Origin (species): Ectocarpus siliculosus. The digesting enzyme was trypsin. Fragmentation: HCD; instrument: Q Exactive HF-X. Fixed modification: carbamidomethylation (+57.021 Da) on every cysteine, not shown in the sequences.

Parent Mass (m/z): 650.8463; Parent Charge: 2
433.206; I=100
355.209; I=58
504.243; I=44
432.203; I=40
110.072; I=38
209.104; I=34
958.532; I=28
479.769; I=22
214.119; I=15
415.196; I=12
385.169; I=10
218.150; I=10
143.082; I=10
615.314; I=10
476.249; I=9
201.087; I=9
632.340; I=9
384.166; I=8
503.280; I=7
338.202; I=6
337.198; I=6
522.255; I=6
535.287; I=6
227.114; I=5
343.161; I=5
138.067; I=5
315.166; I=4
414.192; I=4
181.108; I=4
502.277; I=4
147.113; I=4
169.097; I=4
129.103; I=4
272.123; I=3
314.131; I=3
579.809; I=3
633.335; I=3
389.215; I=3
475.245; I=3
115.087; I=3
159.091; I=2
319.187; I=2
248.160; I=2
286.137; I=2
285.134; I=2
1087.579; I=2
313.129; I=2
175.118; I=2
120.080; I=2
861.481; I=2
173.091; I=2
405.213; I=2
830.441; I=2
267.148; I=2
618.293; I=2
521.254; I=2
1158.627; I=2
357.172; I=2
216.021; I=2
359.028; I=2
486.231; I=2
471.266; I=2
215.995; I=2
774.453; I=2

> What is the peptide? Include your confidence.
AAAEPSSVRPTSK (near certain, 99%)

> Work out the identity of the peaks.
{"115.087": "a2", "129.103": "y1-H2O", "143.082": "b2", "147.113": "y1", "214.119": "b3", "315.166": "a4", "343.161": "b4", "475.245": "b10-NH3^2+", "479.769": "y9^2+", "535.287": "y10-H2O^2+", "579.809": "y11^2+", "774.453": "y7", "861.481": "y8", "958.532": "y9", "1087.579": "y10"}

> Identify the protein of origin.
Uncharacterized protein (Esi_0015_0028, D8LFG8), residues 165 to 177.

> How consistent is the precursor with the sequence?
The expected m/z is 650.8464, making the error -0.2 ppm.

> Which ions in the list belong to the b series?
b2, b3 and b4.